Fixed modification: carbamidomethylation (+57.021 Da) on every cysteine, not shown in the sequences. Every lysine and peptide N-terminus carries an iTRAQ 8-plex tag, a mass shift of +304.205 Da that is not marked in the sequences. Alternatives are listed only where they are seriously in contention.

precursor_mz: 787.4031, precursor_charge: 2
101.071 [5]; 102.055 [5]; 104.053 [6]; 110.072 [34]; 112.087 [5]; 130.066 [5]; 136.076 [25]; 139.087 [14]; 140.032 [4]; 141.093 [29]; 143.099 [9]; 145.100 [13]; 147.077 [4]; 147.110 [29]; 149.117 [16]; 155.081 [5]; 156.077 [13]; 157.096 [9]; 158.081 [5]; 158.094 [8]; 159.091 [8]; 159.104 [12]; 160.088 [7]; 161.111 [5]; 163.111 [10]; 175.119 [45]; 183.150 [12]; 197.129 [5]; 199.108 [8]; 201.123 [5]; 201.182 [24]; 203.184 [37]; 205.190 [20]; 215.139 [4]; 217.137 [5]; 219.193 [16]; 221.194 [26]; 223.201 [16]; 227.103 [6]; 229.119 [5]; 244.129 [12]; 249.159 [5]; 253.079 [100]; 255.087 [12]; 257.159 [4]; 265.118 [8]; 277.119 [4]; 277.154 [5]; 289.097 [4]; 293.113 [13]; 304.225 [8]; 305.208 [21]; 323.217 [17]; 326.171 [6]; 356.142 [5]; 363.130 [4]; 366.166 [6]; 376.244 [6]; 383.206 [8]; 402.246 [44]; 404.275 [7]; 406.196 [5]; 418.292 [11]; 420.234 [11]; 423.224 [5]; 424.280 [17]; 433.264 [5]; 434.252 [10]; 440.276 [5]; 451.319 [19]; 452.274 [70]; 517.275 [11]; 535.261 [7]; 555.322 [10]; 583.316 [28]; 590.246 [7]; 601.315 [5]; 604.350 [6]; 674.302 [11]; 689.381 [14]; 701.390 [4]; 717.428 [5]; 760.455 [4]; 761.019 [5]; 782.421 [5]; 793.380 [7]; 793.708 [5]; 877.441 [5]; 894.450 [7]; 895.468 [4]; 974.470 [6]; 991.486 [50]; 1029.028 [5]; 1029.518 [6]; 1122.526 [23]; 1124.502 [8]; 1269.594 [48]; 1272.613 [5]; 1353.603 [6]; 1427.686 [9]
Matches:
* FMPTFEDQVR 99%
Formula: C64[13C]7H108N17[15N]O20S
Calculated mass: 1572.7913 Da
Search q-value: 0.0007
Species: Penaeus vannamei
Precursor neutral mass: 1572.792 Da
Peak annotations: 452.27 b1, 991.49 y8, 175.12 y1, 402.25 y3, 583.32 b2, 1122.53 y9, 424.28 a1, 517.28 y4, 555.32 a2, 158.09 y1-NH3, 793.38 y6, 590.25 int PTFED, 974.47 y8-NH3, 104.05 imm(M), 101.07 imm(Q), 102.06 imm(E), 112.09 imm(R-NH3), 257.16 y2-NH3

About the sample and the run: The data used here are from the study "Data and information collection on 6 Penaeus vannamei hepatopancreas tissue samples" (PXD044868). The sample was prepared from Penaeus vannamei. Recorded for this sample: material: hepatopancreas; treatment: white spot syndrome virus infection; time: 12 h post infection. The proteins were cleaved with trypsin. The peptides were measured on Q Exactive HF.